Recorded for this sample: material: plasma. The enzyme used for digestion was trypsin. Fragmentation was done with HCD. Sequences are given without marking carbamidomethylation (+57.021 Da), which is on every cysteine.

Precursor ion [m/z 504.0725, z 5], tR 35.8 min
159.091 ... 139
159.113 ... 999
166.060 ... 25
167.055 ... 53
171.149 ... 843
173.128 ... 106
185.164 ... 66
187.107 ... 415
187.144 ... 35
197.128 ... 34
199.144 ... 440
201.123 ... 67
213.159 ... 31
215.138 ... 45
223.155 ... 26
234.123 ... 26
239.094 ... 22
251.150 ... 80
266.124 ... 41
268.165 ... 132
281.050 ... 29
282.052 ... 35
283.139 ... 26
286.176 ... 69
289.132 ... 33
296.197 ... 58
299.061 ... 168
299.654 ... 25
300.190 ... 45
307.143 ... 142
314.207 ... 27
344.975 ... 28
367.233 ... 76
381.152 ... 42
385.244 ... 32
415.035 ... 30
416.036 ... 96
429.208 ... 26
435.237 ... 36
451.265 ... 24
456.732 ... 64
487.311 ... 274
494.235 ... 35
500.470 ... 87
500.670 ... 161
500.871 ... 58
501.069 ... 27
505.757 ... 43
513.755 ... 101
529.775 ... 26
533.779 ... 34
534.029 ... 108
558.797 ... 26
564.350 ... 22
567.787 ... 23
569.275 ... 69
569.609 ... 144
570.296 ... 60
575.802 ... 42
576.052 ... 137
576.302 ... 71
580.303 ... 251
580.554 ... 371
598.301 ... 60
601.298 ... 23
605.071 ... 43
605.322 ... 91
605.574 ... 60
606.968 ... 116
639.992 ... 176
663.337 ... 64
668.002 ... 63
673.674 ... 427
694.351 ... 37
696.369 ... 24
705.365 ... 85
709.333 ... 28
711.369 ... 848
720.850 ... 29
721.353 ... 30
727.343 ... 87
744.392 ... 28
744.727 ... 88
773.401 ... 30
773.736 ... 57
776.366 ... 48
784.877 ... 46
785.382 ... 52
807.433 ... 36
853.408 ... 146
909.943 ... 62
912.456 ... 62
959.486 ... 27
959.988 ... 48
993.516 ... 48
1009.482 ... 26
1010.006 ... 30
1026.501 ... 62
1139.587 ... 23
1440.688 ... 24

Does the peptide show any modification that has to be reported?
No modifications to list.

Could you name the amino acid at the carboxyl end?
Lysine [K].

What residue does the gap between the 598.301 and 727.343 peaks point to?
The gap is 129.042, which matches glutamate (E), residue mass 129.043.

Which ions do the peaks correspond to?
307.14: y2, 435.24: y3, 598.30: y4, 299.65: y4++, 727.34: y5, 912.46: y7, 456.73: y7++, 1026.50: y8, 513.76: y8++, 1139.59: y9, 570.30: y9++, 663.34: y10++, 1440.69: y11, 720.85: y11++, 784.88: y12++, 853.41: y13++, 569.28: y13+++, 909.94: y14++, 606.97: y14+++, 959.49: y15++, 639.99: y15+++, 1010.01: y16++, 673.67: y16+++, 711.37: y17+++, 744.39: y18+++, 773.40: y19+++, 199.14: b2, 286.18: b3, 385.24: b4, 289.13: y2-H2O, 709.33: y5-H2O, 1009.48: y8-NH3, 776.37: y12-NH3++, 268.17: b3-H2O, 367.23: b4-H2O, 171.15: a2, 500.47: precursor-H2O^5, 500.67: precursor-NH3^5, 159.11: internal-VS-CO, 173.13: internal-TV-CO, 185.16: internal-VL-CO, 187.11: internal-VS, 187.14: internal-LT-CO, 197.13: internal-LT-H2O, 201.12: internal-TV, 213.16: internal-VL, 215.14: internal-LT, 223.16: internal-LH-CO, 251.15: internal-LH, 266.12: internal-HQ, 296.20: internal-VLT-H2O, 300.19: internal-SVL, 314.21: internal-VLT, 381.15: internal-HQD, 429.21: internal-NGKE, 451.27: internal-TVLH, 494.24: internal-LHQD, 159.09: immonium W, 500.87: precursor-NH3^5 13C, 501.07: precursor-NH3^5 13C2, 721.35: y11++ 13C, 773.74: y19+++ 13C, 785.38: y12++ 13C, 959.99: y15++ 13C

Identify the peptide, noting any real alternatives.
VVSVLTVLHQDWLNGKEYKCK (99%)

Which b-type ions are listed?
b2, b3 and b4.

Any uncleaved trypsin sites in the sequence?
Yes, 2; the enzyme did not cut after K16 and K19.

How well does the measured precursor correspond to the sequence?
Using the theoretical m/z of 504.0724, one obtains an error of +0.2 ppm.

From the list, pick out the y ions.
y2, y3, y4, y5, y7, y8, y9, y10, y11, y12, y13, y14, y15, y16, y17, y18 and y19.